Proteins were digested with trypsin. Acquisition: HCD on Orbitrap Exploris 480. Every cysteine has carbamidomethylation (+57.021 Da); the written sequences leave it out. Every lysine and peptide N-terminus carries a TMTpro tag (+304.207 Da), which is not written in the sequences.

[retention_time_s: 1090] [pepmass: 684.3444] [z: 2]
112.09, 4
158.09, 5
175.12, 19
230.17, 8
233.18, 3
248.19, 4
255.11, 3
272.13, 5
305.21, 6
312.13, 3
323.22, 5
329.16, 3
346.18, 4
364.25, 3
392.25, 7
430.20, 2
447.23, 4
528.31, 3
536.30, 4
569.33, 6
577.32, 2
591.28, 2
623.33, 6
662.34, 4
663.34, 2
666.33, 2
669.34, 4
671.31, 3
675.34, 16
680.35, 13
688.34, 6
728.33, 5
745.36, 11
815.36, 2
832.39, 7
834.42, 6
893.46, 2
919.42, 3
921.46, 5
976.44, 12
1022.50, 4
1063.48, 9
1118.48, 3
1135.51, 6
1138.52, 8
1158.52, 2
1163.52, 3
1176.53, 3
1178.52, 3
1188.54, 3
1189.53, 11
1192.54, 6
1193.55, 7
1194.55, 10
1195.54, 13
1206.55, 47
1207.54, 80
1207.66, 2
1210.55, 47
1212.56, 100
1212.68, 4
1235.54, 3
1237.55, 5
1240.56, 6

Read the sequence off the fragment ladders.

The precursor is at m/z 684.3444, its charge is 2+, and its neutral mass is 1366.674 Da.

With water plus a proton (19.018) as the starting point, the y ladder from the C-terminus reads:
y1 175.12: +156.10 = R
y3 346.18: +171.06 = possibly G + N
y4 447.23: +101.05 = T
y6 591.28: +144.05 = possibly G + S
y7 688.34: +97.06 = P
y8 745.36: +57.02 = G
y9 832.39: +87.03 = S
y10 919.42: +87.03 = S
y11 976.44: +57.02 = G
From the last y ion to the whole peptide (MH+): 391.24 = S with the terminal +304.21

We read the b series from the N-terminus, starting from a proton (1.007):
b1 392.25: +391.24 = S with the terminal +304.21
b3 536.30: +144.05 = possibly G + S
b4 623.33: +87.03 = S
b5 680.35: +57.02 = G
b7 834.42: +154.07 = possibly G + P
b8 921.46: +87.04 = S
b9 1022.50: +101.04 = T
Spacing between the final b ion and MH+ minus water: 327.17 = a gap of unknown composition

Between the cleavages of b 834.42 and y 591.28, by the precursor mass: 57.01 = G

Partial sequence: SGSSGPGST[171.06]R.

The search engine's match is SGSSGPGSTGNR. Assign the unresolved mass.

Gap 171.06 -> GN (171.064)
Total: 1366.676 Da calculated, 1366.674 Da from the precursor.

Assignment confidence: 99%
Peak assignments:
112.09	R-NH3 immonium
158.09	y1-NH3
175.12	y1
272.13	y2-NH3
305.21	intact tag
329.16	y3-NH3
346.18	y3
364.25	a1
392.25	b1
430.20	y4-NH3
447.23	y4
536.30	b3
591.28	y6
623.33	b4
662.34	b5-H2O
671.31	y7-NH3
675.34	p-H2O²⁺
680.35	b5
688.34	y7
728.33	y8-NH3
745.36	y8
815.36	y9-NH3
832.39	y9
834.42	b7
893.46	a8
919.42	y10
921.46	b8
976.44	y11
1022.50	b9
1176.53	b11-NH3